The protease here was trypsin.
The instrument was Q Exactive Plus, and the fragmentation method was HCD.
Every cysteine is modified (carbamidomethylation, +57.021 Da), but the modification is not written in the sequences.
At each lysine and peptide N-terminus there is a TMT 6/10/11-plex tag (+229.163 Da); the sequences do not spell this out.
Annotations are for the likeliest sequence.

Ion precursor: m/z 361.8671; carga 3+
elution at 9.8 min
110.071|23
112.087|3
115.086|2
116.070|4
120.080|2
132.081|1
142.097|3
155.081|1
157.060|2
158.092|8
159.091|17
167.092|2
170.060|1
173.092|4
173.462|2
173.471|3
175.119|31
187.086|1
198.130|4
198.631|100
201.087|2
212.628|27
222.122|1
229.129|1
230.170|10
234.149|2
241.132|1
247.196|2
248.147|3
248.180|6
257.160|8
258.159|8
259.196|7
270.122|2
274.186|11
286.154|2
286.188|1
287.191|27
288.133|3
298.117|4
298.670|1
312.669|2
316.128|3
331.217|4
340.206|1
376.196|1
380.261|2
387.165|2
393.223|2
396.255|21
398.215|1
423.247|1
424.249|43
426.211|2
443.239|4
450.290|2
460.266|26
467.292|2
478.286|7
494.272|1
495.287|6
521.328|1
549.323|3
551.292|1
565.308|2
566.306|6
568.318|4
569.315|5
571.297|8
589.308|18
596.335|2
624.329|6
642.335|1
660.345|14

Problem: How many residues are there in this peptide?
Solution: A total of 7 residues.

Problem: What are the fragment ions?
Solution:
175.119	y(1) +R
274.186	y(2) +V
460.266	y(3) +W
589.308	y(4) +E
660.345	y(5) +A
287.191	b(1) +G
424.249	b(2) +H
212.628	b(2)(2+)
495.287	b(3) +A
248.147	b(3)(2+)
624.329	b(4) +E
312.669	b(4)(2+)
158.092	y(1)-NH3
257.160	y(2)-NH3
443.239	y(3)-NH3
222.122	y(3)-NH3(2+)
571.297	y(4)-H2O
286.154	y(4)-H2O(2+)
642.335	y(5)-H2O
259.196	a(1)
396.255	a(2)
467.292	a(3)
596.335	a(4)
173.092	int(AE-CO)
201.087	int(AE)
288.133	int(EW-CO)
298.117	int(EW-H2O)
316.128	int(EW)
387.165	int(AEW)
110.071	imm(H)
112.087	imm(R-NH3)
159.091	imm(W)
230.170	cleaved tag

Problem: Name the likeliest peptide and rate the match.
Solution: GHAEWVR, almost certain

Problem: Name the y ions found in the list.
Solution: y1, y2, y3, y4 and y5.

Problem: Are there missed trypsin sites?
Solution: It has none.

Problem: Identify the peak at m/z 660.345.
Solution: m/z 660.345 is due to y(5), that is, the last 5 residues (AEWVR), charge 1+.